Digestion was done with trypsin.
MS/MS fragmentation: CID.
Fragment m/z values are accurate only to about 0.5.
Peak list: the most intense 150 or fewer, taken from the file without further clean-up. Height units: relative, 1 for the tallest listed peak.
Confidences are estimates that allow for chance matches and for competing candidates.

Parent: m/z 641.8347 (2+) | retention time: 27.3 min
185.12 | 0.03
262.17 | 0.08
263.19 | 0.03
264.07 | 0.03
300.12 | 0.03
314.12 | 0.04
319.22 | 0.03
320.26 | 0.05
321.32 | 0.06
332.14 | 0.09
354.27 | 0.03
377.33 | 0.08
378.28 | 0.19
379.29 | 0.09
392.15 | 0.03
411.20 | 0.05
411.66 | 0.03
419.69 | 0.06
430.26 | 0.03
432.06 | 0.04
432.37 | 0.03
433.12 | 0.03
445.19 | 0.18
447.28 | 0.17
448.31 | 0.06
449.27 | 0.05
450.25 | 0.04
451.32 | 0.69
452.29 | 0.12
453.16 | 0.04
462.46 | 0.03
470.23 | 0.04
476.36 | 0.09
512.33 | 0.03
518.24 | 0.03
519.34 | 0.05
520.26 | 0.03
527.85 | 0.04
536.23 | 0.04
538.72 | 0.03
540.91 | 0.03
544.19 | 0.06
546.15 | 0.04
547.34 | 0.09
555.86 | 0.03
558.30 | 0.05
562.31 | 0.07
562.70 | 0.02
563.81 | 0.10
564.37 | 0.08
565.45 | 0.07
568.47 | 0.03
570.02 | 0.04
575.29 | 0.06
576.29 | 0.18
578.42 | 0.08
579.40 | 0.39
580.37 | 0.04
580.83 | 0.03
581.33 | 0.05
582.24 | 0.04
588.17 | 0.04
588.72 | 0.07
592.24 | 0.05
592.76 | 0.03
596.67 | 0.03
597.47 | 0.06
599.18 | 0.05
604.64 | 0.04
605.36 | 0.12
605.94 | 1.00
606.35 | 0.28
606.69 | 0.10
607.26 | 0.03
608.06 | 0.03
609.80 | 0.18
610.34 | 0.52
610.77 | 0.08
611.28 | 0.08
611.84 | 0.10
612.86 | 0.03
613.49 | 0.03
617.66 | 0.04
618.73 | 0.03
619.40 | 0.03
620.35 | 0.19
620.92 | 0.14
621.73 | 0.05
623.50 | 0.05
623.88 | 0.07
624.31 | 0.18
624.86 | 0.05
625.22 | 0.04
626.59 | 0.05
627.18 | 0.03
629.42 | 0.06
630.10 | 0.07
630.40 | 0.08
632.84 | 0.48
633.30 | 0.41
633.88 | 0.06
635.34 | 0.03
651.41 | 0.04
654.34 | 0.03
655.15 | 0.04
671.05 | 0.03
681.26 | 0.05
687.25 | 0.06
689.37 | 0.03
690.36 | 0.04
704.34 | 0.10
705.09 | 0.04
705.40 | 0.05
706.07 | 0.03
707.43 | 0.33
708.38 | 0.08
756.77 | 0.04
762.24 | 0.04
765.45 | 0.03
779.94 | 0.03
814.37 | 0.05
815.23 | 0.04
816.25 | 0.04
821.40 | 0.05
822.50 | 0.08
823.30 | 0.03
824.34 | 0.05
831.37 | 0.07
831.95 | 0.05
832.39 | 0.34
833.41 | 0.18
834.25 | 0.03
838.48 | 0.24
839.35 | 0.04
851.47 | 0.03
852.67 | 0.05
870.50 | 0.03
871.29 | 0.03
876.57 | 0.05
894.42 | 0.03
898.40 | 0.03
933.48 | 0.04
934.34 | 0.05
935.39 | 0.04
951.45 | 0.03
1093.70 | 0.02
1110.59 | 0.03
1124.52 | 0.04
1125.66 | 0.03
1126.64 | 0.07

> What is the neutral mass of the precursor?
A neutral mass of 1281.655 Da follows from (m/z − 1.00728) × 2.

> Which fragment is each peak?
451.32 [y1], 632.84 [prec-H2O 2+], 579.40 [y2], 832.39 [b7], 707.43 [y3], 838.48 [y4], 833.41 [b7 isotope], 445.19 [b4], 576.29 [b5], 452.29 [y1 isotope], 704.34 [b6], 476.36 [y5 2+], 332.14 [b3], 708.38 [y3 isotope], 687.25 [b6-NH3], 814.37 [b7-H2O], 580.37 [y2 isotope], 314.12 [b3-H2O], 839.35 [y4 isotope], 185.12 [b2-H2O]

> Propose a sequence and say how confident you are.
* DSEIMQQK[+304.2071] - near certain, 98%

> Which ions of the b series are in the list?
b3, b4, b5, b6 and b7.

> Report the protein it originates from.
Small EDRK-rich factor 2 (SERF2, P84101), residues 40 to 47.